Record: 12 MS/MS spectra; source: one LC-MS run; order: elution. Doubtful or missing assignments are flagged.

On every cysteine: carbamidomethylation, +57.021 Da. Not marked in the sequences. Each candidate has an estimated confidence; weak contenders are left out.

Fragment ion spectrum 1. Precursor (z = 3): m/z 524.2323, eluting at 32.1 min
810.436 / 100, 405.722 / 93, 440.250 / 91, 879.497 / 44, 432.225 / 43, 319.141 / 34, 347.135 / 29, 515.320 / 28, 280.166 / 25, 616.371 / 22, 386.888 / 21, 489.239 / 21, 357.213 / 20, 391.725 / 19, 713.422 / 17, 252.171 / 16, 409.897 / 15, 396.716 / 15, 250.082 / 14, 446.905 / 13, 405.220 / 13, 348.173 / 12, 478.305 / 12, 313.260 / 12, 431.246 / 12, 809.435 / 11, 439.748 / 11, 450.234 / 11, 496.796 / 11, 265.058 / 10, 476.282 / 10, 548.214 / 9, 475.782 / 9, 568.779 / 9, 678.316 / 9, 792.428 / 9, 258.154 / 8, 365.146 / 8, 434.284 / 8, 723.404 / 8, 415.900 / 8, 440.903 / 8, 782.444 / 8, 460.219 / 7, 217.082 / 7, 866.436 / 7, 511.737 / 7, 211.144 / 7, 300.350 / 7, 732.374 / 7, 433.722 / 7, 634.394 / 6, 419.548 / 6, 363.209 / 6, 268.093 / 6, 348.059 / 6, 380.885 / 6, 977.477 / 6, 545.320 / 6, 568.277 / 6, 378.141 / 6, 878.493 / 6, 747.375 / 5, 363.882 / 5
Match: ESS(+79.97)PIPS(+79.97)PTSDR(+6.02)K(+4.03) [high] or ES(+79.97)SPIPS(+79.97)PTSDR(+6.02)K(+4.03) [very low]
Positional isomers that this scan does not fully resolve.
Theoretical neutral mass: 1569.6722 Da
Share of listed intensity explained: 31%
Bonds covered: 6 of 12
Assignments (best match): 217.08 b2, 313.26 y2, 357.21 y6^2, 378.14 int S(+79.97)PI, 391.73 y7-H3PO4^2, 440.25 y8-H3PO4^2, 489.24 y8^2, 496.80 y9-H3PO4^2, 515.32 y4, 545.32 y10-H3PO4^2, 616.37 y5, 713.42 y6, 782.44 y7-H3PO4, 879.50 y8-H3PO4, 977.48 y8

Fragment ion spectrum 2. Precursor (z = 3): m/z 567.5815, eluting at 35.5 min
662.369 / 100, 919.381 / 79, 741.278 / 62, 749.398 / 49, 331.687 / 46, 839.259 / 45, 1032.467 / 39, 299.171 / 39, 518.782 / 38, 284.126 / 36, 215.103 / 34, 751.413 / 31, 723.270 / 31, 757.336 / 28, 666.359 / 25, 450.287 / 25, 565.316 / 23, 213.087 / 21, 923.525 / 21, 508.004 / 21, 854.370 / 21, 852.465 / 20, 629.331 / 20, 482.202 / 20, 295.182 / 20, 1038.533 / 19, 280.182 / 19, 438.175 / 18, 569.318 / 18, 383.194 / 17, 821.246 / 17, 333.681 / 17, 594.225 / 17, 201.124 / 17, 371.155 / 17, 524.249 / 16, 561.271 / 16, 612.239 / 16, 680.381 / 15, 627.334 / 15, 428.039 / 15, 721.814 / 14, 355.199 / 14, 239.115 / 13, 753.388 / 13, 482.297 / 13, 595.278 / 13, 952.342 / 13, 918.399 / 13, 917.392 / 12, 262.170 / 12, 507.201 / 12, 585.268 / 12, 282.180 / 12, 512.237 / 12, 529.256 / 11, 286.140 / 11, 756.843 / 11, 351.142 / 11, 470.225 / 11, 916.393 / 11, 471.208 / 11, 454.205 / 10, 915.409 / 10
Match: S(+79.97)SGHSSSELSPDAVEK(+4.03) [very low] or SS(+79.97)GHSSSELSPDAVEK(+4.03) [very low] or SSGHS(+79.97)SSELSPDAVEK(+4.03) [very low] or SSGHSS(+79.97)SELSPDAVEK(+4.03) [very low]
Positional isomers that this scan does not fully resolve.
Assignments (best match): 262.17 y2-H2O, 280.18 y2, 284.13 int PDA, 286.14 int DAV, 331.69 y6^2, 351.14 b4-H3PO4, 371.16 int SPDA, 383.19 int PDAV, 438.18 b5-H3PO4, 450.29 y4, 471.21 b10-H3PO4^2, 512.24 int PDAVE, 565.32 y5, 612.24 b7-H3PO4, 662.37 y6, 741.28 b8-H3PO4, 749.40 y7, 821.25 b8-H2O, 839.26 b8, 854.37 b9-H3PO4, 952.34 b9

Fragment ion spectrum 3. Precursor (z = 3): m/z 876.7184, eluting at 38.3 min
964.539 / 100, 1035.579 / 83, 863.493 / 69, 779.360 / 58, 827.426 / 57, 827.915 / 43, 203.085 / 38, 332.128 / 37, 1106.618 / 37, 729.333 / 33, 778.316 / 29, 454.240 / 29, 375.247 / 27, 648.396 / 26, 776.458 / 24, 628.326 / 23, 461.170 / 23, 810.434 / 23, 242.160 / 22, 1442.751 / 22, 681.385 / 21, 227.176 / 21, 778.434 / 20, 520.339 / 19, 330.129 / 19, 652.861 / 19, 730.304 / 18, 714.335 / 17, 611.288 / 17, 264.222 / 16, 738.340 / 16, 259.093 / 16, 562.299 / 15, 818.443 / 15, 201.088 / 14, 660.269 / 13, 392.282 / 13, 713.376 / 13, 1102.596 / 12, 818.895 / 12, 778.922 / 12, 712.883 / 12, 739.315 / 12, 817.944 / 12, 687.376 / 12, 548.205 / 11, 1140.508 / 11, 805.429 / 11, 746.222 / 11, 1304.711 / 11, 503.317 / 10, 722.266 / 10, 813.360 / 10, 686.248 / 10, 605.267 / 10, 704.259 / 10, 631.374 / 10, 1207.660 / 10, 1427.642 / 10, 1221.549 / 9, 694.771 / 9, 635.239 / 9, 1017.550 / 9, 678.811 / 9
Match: MAEESSSSSSSSS(+79.97)PTAATSQQQQLK(+4.03) [moderate] or MAEESSSSSSSS(+79.97)SPTAATSQQQQLK(+4.03) [very low] or MAEESSSSSSS(+79.97)SSPTAATSQQQQLK(+4.03) [very low] or MAEESSSSSS(+79.97)SSSPTAATSQQQQLK(+4.03) [very low]
Positional isomers that this scan does not fully resolve.
Assignments (best match): 201.09 int AE, 203.09 b2, 259.09 int EE, 264.22 y2, 330.13 int AEE, 332.13 b3, 392.28 y3, 461.17 b4, 503.32 y4-NH3, 520.34 y4, 548.21 b5, 631.37 y5-NH3, 635.24 b6, 648.40 y5, 652.86 y12^2, 687.38 y13-H3PO4^2, 704.26 b7-H2O, 722.27 b7, 776.46 y6, 863.49 y7, 964.54 y8, 1035.58 y9, 1106.62 y10, 1140.51 y22-NH3^2, 1207.66 y11, 1304.71 y12

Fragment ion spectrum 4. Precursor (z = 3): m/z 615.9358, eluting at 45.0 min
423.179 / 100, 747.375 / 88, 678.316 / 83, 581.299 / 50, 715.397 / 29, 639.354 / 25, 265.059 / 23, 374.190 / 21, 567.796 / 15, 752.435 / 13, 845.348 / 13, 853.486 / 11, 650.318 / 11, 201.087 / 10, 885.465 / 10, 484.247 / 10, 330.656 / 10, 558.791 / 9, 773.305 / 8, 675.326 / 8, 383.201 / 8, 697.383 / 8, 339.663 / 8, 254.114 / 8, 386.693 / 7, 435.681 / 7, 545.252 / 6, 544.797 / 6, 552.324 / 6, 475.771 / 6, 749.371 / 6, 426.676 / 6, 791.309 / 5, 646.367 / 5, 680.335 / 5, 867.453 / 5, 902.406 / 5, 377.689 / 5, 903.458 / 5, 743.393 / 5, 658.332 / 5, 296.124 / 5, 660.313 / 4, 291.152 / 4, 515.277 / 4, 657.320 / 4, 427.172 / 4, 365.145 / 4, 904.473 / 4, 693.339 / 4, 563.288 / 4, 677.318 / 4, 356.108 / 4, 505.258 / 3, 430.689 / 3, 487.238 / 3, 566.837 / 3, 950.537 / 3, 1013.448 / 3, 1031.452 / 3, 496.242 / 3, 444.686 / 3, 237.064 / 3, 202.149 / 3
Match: TS(+79.97)SK(+4.03)ESSPIPS(+79.97)PTSDR(+6.02) [very low] or T(+79.97)SSK(+4.03)ESSPIPS(+79.97)PTSDR(+6.02) [very low] or TSSK(+4.03)ESS(+79.97)PIPS(+79.97)PTSDR(+6.02) [very low] or TSS(+79.97)K(+4.03)ESSPIPS(+79.97)PTSDR(+6.02) [very low]
Positional isomers that this scan does not fully resolve.
Assignments (best match): 237.06 int PS(+79.97)-CO, 265.06 int PS(+79.97), 291.15 y5^2, 374.19 y7-H3PO4^2, 383.20 y3, 423.18 y7^2, 435.68 b8-H2O^2, 444.69 b8^2, 484.25 y4, 563.29 y5-H2O, 581.30 y5, 650.32 y6-H3PO4, 693.34 b7-H3PO4, 747.38 y7-H3PO4, 773.31 b7-H2O, 791.31 b7, 845.35 y7

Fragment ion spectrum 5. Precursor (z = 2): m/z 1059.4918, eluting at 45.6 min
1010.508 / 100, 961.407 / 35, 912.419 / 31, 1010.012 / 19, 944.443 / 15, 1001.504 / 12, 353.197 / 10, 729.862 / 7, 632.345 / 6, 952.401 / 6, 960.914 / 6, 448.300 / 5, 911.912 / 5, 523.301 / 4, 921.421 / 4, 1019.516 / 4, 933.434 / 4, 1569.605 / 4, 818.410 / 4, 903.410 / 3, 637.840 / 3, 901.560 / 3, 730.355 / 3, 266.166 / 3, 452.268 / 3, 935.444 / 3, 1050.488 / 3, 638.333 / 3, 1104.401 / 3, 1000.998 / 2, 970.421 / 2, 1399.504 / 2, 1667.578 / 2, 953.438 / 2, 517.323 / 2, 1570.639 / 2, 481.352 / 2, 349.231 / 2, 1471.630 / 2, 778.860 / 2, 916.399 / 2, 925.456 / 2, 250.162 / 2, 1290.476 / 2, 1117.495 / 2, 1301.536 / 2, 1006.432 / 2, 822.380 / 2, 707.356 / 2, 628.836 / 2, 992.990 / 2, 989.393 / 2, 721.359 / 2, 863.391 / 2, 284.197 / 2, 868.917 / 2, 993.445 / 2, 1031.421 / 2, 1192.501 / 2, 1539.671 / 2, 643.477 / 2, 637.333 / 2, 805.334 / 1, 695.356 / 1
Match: GLLYDS(+79.97)DEEDEER(+6.02)PAR(+6.02)K(+4.03) [moderate]
Assignments: 284.20 b3, 481.35 y4, 628.84 y10-H2O^2, 637.84 y10^2, 643.48 y5, 695.36 y11^2, 729.86 y12-H3PO4^2, 778.86 y12^2, 868.92 y14-H3PO4^2, 901.56 y7, 925.46 y15-H3PO4^2, 935.44 b16-H3PO4^2, 1010.51 p-H3PO4^2, 1050.49 p-H2O^2, 1539.67 b13-H3PO4

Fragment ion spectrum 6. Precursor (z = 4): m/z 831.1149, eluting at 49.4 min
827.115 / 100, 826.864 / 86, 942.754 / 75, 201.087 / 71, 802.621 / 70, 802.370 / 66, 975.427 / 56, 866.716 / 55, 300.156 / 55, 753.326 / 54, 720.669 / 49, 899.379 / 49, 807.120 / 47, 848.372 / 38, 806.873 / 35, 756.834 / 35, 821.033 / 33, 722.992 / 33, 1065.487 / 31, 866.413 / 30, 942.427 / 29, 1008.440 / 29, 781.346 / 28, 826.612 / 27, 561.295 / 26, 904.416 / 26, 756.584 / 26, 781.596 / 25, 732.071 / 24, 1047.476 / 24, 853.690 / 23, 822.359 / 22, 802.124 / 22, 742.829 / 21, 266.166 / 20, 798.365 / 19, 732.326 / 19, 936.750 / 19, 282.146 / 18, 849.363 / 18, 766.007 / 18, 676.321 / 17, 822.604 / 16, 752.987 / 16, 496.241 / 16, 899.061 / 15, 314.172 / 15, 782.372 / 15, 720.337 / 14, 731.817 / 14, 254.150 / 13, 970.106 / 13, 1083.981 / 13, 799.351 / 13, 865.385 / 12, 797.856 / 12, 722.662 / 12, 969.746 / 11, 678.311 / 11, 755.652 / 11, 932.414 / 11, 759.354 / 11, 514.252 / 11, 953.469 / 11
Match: EAVVDLHADDSR(+6.02)IS(+79.97)EDETER(+6.02)NGDDGTHDK(+4.03) [low] or EAVVDLHADDS(+79.97)R(+6.02)ISEDETER(+6.02)NGDDGTHDK(+4.03) [very low] or EAVVDLHADDSR(+6.02)ISEDET(+79.97)ER(+6.02)NGDDGTHDK(+4.03) [very low]
Positional isomers that this scan does not fully resolve.
Assignments (best match): 201.09 b2, 266.17 y2, 282.15 b3-H2O, 300.16 b3, 314.17 int VVD, 496.24 b5-H2O, 514.25 b5, 561.30 y5, 676.32 y6, 826.61 p-H2O^4, 826.86 p-NH3^4, 827.12 p-NH3^4+i, 848.37 y8, 936.75 y24^3, 1047.48 b10-H2O, 1065.49 b10

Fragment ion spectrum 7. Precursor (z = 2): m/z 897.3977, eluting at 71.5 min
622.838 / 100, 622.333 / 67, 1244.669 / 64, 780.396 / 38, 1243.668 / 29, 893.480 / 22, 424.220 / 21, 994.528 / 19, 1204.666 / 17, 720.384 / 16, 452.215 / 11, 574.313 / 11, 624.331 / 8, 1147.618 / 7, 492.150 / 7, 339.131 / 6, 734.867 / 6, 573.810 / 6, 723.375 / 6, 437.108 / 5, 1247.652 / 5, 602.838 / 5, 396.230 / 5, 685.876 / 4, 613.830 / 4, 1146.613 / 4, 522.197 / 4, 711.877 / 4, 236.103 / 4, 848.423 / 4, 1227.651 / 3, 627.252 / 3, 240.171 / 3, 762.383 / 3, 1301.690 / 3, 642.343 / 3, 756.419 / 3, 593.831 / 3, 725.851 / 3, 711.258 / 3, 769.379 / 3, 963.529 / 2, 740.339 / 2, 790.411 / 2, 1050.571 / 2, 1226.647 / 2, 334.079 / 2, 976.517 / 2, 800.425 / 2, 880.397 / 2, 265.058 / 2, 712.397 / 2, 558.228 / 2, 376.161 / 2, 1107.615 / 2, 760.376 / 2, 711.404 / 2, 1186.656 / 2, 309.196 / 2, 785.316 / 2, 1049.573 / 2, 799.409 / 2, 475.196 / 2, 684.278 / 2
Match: ASS(+79.97)PS(+79.97)PLTIGTPESQR(+6.02) [high] or AS(+79.97)SPS(+79.97)PLTIGTPESQR(+6.02) [very low]
Positional isomers that this scan does not fully resolve.
Theoretical neutral mass: 1792.7741 Da
Share of listed intensity explained: 37%
Bonds covered: 10 of 15
Assignments (best match): 309.20 y2, 396.23 y3, 475.20 int PS(+79.97)PL, 492.15 b5-H3PO4, 593.83 y11-H2O^2, 602.84 y11^2, 622.33 y5, 685.88 y13-H3PO4^2, 723.38 y6, 725.85 y13-H2O^2, 734.87 y13^2, 762.38 y7-H2O, 769.38 y14-H3PO4^2, 780.40 y7, 893.48 y8, 976.52 y9-H2O, 994.53 y9, 1107.62 y10, 1186.66 y11-H2O, 1204.67 y11

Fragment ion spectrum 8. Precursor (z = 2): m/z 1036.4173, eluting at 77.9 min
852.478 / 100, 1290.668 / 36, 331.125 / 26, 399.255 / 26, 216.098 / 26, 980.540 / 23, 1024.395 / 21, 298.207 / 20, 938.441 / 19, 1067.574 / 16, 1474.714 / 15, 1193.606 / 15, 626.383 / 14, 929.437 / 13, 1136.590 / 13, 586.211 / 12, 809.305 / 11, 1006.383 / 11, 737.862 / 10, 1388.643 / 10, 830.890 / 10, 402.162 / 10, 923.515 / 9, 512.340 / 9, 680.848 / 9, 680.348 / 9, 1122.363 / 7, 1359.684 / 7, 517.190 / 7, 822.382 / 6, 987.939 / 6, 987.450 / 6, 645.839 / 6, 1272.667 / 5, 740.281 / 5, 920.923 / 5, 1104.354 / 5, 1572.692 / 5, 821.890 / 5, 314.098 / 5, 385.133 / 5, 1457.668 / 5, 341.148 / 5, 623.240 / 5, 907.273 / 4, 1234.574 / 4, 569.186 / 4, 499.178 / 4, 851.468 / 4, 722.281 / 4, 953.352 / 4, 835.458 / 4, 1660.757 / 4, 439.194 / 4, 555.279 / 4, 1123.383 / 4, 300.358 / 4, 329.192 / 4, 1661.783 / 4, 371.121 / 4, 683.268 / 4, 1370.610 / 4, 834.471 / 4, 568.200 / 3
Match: SQDADS(+79.97)PGS(+79.97)SGAPENLTFK(+4.03) [high]
Theoretical neutral mass: 2070.8122 Da
Share of listed intensity explained: 64%
Bonds covered: 14 of 18
Assignments: 216.10 b2, 298.21 y2, 314.10 b3-NH3, 331.13 b3, 341.15 int PEN, 385.13 b4-NH3, 399.26 y3, 402.16 b4, 499.18 b5-H2O, 512.34 y4, 517.19 b5, 555.28 int PENLT, 586.21 b6-H3PO4, 626.38 y5, 645.84 y13-H3PO4^2, 683.27 b7-H3PO4, 740.28 b8-H3PO4, 834.47 y7-H2O, 835.46 y7-NH3, 852.48 y7, 923.52 y8, 980.54 y9, 1067.57 y10, 1136.59 y11-H3PO4, 1193.61 y12-H3PO4, 1234.57 y11, 1290.67 y13-H3PO4, 1388.64 y13, 1457.67 y14-H3PO4, 1572.69 y15-H3PO4

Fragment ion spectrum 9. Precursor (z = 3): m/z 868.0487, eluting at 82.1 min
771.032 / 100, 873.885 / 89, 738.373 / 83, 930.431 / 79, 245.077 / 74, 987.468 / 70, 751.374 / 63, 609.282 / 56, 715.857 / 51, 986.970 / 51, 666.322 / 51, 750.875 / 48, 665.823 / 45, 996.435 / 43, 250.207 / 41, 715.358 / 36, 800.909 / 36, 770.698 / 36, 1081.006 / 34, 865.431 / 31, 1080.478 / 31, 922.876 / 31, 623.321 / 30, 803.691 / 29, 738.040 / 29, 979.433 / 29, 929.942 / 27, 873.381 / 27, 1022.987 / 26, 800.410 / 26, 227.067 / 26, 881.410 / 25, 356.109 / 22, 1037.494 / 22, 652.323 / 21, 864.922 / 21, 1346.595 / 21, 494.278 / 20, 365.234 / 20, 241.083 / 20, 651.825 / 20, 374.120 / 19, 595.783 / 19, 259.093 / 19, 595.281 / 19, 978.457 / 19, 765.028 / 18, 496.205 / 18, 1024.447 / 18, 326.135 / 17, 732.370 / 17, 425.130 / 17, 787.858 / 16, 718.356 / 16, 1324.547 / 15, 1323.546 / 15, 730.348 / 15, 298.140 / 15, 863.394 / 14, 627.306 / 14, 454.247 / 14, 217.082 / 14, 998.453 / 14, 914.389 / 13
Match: EDVSTLIGDDLAS(+79.97)CK(+4.03)DETDESSK(+4.03) [high]
Theoretical neutral mass: 2601.1128 Da
Share of listed intensity explained: 30%
Bonds covered: 5 of 22
Assignments: 217.08 a2, 227.07 b2-H2O, 245.08 b2, 326.14 b3-H2O, 454.25 y4, 627.31 b6-H2O, 730.35 y13-H3PO4^2, 787.86 y14-H3PO4^2, 873.89 y16-H3PO4^2, 914.39 y8, 922.88 y16^2, 930.43 b9, 986.97 y18-H3PO4^2, 987.47 y18-H3PO4^2+i, 1037.49 y19-H3PO4^2, 1081.01 y20-H3PO4^2, 1346.60 y12-H3PO4

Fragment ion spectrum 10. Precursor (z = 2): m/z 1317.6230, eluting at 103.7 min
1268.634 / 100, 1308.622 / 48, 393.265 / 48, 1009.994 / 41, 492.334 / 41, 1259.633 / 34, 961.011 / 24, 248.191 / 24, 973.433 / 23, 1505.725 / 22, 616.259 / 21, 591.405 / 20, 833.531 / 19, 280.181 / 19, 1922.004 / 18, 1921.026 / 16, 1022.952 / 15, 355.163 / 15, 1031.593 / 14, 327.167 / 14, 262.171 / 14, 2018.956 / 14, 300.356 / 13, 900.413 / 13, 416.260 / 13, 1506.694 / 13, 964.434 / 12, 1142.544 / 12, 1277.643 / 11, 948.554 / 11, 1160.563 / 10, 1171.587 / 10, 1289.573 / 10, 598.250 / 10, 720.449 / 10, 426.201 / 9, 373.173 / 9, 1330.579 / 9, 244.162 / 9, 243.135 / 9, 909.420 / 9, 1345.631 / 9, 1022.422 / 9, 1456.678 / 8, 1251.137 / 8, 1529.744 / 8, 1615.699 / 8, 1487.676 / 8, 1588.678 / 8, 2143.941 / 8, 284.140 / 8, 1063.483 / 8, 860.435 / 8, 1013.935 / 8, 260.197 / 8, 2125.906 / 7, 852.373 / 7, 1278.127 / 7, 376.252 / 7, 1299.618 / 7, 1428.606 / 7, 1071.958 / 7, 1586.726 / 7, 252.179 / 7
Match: ESGVAGDPWK(+4.03)EETDT(+79.97)DLEVVLEK(+4.03) [moderate] or ESGVAGDPWK(+4.03)EET(+79.97)DTDLEVVLEK(+4.03) [very low]
Positional isomers that this scan does not fully resolve.
Assignments (best match): 243.14 int LE, 262.17 y2-H2O, 280.18 y2, 284.14 int PW, 355.16 b4-H2O, 373.17 b4, 393.27 y3, 416.26 int PWK(+4.03), 426.20 b5-H2O, 492.33 y4, 591.41 y5, 598.25 b7-H2O, 616.26 b7, 720.45 y6, 833.53 y7, 852.37 b16-H3PO4^2, 948.55 y8, 961.01 y16-H3PO4^2, 973.43 b18-H3PO4^2, 1009.99 y16^2, 1022.42 b18^2, 1031.59 y9-H3PO4, 1071.96 b19^2, 1142.54 b11-H2O, 1160.56 b11, 1268.63 p-H3PO4^2, 1308.62 p-H2O^2, 1345.63 y11, 1456.68 y12-H2O, 1487.68 b14-H2O, 1586.73 y13-NH3, 1921.03 y16-H3PO4, 2018.96 y16, 2125.91 b19-NH3

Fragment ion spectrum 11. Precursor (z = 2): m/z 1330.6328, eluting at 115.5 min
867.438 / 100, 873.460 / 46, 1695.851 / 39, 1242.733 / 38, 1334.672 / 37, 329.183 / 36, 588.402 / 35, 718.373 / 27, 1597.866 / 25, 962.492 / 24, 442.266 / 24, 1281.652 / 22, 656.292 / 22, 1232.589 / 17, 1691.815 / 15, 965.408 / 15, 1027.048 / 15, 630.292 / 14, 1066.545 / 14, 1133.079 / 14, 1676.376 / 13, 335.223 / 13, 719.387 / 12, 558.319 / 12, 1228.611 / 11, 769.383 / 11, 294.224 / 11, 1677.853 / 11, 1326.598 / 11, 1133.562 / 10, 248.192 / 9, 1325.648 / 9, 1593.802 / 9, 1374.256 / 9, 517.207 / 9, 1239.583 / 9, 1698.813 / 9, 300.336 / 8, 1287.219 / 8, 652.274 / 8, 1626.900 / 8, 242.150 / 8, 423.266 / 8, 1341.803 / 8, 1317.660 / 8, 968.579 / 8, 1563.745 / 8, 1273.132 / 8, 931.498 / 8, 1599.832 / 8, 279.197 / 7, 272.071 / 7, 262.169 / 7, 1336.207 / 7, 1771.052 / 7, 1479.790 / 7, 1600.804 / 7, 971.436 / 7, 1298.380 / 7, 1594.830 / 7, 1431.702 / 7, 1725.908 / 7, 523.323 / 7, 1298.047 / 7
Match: LDS(+79.97)PDPFLK(+4.03)NDPFQPFPGNDSPK(+4.03) [low] or LDS(+79.97)PDPFK(+4.03)LNDPFQPFPGNDSPK(+4.03) [very low]
Two adjacent residues could be the other way round.
Assignments (best match): 248.19 y2, 335.22 y3, 718.37 y7, 962.49 y9, 965.41 b8, 1027.05 y18^2, 1133.08 y20^2, 1228.61 b11-H3PO4, 1281.65 p-H3PO4^2, 1326.60 b11, 1334.67 y12, 1431.70 y13-H2O, 1563.75 y14, 1600.80 b14-H3PO4, 1677.85 y15-H2O, 1695.85 y15

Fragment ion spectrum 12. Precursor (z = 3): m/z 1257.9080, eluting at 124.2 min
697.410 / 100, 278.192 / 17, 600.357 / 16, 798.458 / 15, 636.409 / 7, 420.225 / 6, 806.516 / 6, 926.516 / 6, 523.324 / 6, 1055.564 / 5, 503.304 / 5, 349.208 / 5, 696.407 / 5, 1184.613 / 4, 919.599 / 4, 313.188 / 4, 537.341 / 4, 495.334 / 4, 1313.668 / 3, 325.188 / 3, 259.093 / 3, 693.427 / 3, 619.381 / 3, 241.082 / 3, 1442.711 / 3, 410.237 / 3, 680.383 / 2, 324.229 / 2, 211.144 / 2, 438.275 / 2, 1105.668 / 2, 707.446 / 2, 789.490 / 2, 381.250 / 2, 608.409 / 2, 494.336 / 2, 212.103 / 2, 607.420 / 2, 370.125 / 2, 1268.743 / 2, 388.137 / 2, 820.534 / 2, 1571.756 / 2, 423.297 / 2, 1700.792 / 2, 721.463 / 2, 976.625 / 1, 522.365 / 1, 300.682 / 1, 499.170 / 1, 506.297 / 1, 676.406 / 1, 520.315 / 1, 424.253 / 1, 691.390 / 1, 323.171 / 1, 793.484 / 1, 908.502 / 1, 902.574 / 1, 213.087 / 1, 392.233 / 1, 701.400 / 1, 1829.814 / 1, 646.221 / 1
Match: VVNPLIGLLGEYGGDS(+79.97)DYEEEEEEEQTPPPQPR(+6.02) [high] or VVNPLIGLLGEYGGDSDY(+79.97)EEEEEEEQTPPPQPR(+6.02) [very low] or VVNPLIGLLGEY(+79.97)GGDSDYEEEEEEEQTPPPQPR(+6.02) [very low]
Positional isomers that this scan does not fully resolve.
Theoretical neutral mass: 3770.6820 Da
Share of listed intensity explained: 88%
Bonds covered: 19 of 32
Assignments (best match): 211.14 int PL, 212.10 int NP, 241.08 int EE-H2O, 259.09 int EE, 278.19 y2, 300.68 y5^2, 313.19 b3, 323.17 int PPQ, 324.23 int PLI, 325.19 int NPL, 349.21 y6^2, 370.13 int EEE-H2O, 381.25 int PLIG, 388.14 int EEE, 392.23 b4-H2O, 410.24 b4, 420.23 int PPPQ, 424.25 int VNPL, 438.28 int NPLI, 494.34 int PLIGL, 495.33 a5, 503.30 y4, 506.30 b5-NH3, 523.32 b5, 600.36 y5, 607.42 int PLIGLL, 619.38 b6-NH3, 636.41 b6, 676.41 b7-NH3, 680.38 y6-NH3, 693.43 b7, 697.41 y6, 789.49 b8-NH3, 798.46 y7, 806.52 b8, 902.57 b9-NH3, 908.50 y8-H2O, 919.60 b9, 926.52 y8, 976.63 b10, 1055.56 y9, 1105.67 b11, 1184.61 y10, 1700.79 y14, 1829.81 y15

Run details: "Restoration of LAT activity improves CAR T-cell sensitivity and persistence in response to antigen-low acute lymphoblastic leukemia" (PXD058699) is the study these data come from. Sample: Homo sapiens. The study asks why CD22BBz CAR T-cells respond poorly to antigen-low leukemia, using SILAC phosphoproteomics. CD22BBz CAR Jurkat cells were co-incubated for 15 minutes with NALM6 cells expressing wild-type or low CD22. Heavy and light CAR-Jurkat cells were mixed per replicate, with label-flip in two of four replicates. Sample details: strain: Jurkat (CD22BBz CAR clone) co-incubated with NALM6; material: cells; time: 15 min co-incubation; extract: phosphopeptides (TiO2 and Fe-NTA enrichment); fraction: high pH fraction 6. Enzyme: trypsin. Mass spectrometer Q Exactive HF-X, fragmentation HCD.